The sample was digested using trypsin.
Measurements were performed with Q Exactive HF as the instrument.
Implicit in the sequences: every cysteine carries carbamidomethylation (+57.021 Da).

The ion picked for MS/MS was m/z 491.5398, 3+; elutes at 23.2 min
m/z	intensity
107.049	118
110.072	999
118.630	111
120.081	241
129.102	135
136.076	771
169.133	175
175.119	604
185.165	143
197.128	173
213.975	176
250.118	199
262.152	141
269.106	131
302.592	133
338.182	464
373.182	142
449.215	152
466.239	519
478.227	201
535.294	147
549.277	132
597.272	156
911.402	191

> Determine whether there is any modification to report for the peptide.
Yes, report oxidation on M3.

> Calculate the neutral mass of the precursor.
Multiplying (m/z − 1.00728) by 3 gives a neutral mass of 1471.598 Da.

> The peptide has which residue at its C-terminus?
R, arginine.

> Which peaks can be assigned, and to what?
110.072 [H immonium]; 136.076 [Y immonium]; 175.119 [y1]; 250.118 [a2]; 338.182 [y2]; 449.215 [y3-NH3]; 466.239 [y3]; 911.402 [y7]

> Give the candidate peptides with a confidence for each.
#1 NYM[+15.9949]HEGQMQYR (confidence 0.99)

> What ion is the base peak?
m/z 110.072 is H immonium: the immonium ion of histidine.

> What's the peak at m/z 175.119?
Identity of m/z 175.119: y1 - the last residue (R), charge 1+.